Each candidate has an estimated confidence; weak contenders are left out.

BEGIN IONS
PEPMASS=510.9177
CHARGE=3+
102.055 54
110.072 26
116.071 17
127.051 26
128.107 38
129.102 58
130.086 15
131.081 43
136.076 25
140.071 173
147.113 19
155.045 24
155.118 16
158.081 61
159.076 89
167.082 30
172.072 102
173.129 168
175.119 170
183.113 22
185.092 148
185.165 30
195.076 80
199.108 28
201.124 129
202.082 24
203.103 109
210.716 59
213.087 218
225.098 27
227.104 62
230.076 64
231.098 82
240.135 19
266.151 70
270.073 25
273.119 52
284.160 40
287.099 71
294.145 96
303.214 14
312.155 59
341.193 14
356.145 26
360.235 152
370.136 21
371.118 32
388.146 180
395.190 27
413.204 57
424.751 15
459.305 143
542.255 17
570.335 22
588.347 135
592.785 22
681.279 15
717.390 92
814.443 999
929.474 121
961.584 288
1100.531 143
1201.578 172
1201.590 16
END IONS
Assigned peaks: 175.119 [y1] | 303.214 [y2] | 360.235 [y3] | 459.305 [y4] | 588.347 [y5] | 717.390 [y6] | 814.443 [y7] | 929.474 [y8] | 1100.531 [y10] | 1201.578 [y11] | 231.098 [b2] | 570.335 [y5-H2O] | 542.255 [y10-NH3^2] | 592.785 [y11-NH3^2] | 213.087 [b2-H2O] | 312.155 [b3-H2O] | 413.204 [b4-H2O] | 102.055 [a1] | 203.103 [a2] | 131.081 [TG-CO internal] | 159.076 [TG internal] | 172.072 [GN internal] | 173.129 [TV-CO internal] | 183.113 [TV-H2O internal] | 199.108 [PE-CO internal] | 201.124 [TV internal] | 202.082 [ND-CO internal] | 227.104 [PE internal] | 230.076 [ND internal] | 273.119 [TGN internal] | 287.099 [GND internal] | 356.145 [PEE internal] | 388.146 [TGND internal]
Top candidate: ETVTGNDPEEVGKR
Certainty: 0.99
Modified residues: none; Elemental formula: C62H103N19O26; Calculated mass: 1529.7322 Da; Error: -0.6 ppm; Bond coverage: 11 of 13; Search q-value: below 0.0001; Protein match: Porphobilinogen deaminase (hemC, P16616); Precursor neutral mass: 1529.731 Da; Order not fixed by the main ion series: E1-T2, G5-N6

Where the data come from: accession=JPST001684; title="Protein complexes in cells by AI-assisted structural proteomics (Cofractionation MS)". The origin of the sample is Bacillus subtilis subsp. subtilis str. 168. Sample conditions: strain: 168. Digested with trypsin. The data come from Q Exactive.